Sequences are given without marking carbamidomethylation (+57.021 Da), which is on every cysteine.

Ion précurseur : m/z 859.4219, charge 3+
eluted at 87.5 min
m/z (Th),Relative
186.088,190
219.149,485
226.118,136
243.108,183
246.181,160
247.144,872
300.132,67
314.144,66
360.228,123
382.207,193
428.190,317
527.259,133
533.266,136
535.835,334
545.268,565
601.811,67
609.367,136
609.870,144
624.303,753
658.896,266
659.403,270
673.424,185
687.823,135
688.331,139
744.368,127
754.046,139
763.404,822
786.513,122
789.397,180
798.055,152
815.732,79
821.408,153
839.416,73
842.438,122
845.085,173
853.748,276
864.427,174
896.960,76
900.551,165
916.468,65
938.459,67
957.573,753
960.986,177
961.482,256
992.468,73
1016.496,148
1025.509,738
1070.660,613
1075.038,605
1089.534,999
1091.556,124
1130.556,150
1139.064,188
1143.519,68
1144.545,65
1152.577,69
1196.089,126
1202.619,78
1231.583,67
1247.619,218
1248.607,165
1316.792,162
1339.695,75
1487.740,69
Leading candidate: (+43.01)-AANQVEETLHTHLPQTPETNFR
Confidence: 99%
Chemical formula: C110H170N34O38
Precursor error: +0.9 ppm
Explained intensity: 42%
Source protein: Zinc finger MYM-type protein 4 (ZMYM4, Q5VZL5)
Residues whose order the peaks leave open: E7-L9, H10-T11, T16-R22
Identified fragments: 186.088 is b_2 | 300.132 is b_3 | 314.144 is int(ANQ) | 428.190 is b_4 | 527.259 is b_5 | 545.268 is y_9(2+) | 601.811 is y_10(2+) | 687.823 is b_12(2+) | 688.331 is b_12(2+) M+1 | 744.368 is b_13(2+) | 789.397 is y_13(2+) | 821.408 is y_21(3+) | 853.748 is precursor-NH3(3+) | 864.427 is y_7 | 960.986 is y_16(2+) | 961.482 is y_16(2+) M+1 | 992.468 is y_8 | 1016.496 is y_17-H2O(2+) | 1025.509 is y_17(2+) | 1075.038 is y_18(2+) | 1089.534 is y_9 | 1130.556 is y_19-NH3(2+) | 1139.064 is y_19(2+) | 1196.089 is y_20(2+) | 1202.619 is y_10 | 1339.695 is y_11 | 1487.740 is b_13

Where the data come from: Organism(s): Homo sapiens. Protease for the digest: trypsin. For these spectra the fragmentation method was HCD.